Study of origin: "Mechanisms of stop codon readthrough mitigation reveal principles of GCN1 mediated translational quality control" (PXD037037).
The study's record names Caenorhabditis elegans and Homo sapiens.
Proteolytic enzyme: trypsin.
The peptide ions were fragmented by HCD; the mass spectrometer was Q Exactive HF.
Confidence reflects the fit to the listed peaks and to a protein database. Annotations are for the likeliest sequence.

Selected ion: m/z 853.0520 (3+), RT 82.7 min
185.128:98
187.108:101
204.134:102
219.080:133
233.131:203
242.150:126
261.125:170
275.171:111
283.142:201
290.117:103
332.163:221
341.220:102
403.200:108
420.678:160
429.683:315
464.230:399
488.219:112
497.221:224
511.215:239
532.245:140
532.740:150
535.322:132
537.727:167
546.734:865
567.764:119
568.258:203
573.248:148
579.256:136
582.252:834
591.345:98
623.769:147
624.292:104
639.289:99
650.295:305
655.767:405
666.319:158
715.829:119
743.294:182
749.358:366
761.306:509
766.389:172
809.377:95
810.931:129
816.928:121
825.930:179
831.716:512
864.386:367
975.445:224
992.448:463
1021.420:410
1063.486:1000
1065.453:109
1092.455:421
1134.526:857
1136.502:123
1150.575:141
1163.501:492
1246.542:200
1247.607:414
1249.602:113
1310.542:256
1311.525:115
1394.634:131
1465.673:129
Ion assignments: {"y3 +R(+0.98)C(+57.02)K": 464.230, "y4 +D": 579.256, "y5 +A": 650.295, "y6 +V": 749.358, "y7 +D": 864.386, "y8 +Q": 992.448, "y9 +A": 1063.486, "y9^2": 532.245, "y10 +A": 1134.526, "y10^2": 567.764, "y11 +L": 1247.607, "y12 +M(+15.99)": 1394.634, "y13 +A": 1465.673, "b7": 761.306, "b8^2 +P": 429.683, "b9 +Y": 1021.420, "b9^2": 511.215, "b10 +A": 1092.455, "b10^2": 546.734, "b11 +A": 1163.501, "b11^2": 582.252, "b12 +M(+15.99)": 1310.542, "b12^2": 655.767, "y2-17": 290.117, "y8-17^2": 488.219, "b7-18": 743.294, "b8-18^2": 420.678, "b10-18^2": 537.727, "b11-18^2": 573.248, "b12-64": 1246.542, "precursor-64^3": 831.716, "int LA": 185.128, "int AM(+15.99)": 219.080, "int PY-28": 233.131, "int PY": 261.125, "int PYA": 332.163, "int PYAA": 403.200}
Candidate: ADRDESSPYAAM(+15.99)LAAQDVADR(+0.98)C(+57.02)K
Probability correct: 0.90
Alternatives: none
Modified residues: oxidation on M12, citrullination on R21 and carbamidomethylation on C22
Chemical formula: C103H165N31O41S2
Cleavages seen: 14 of 22
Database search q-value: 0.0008
Neutral mass: 2556.134 Da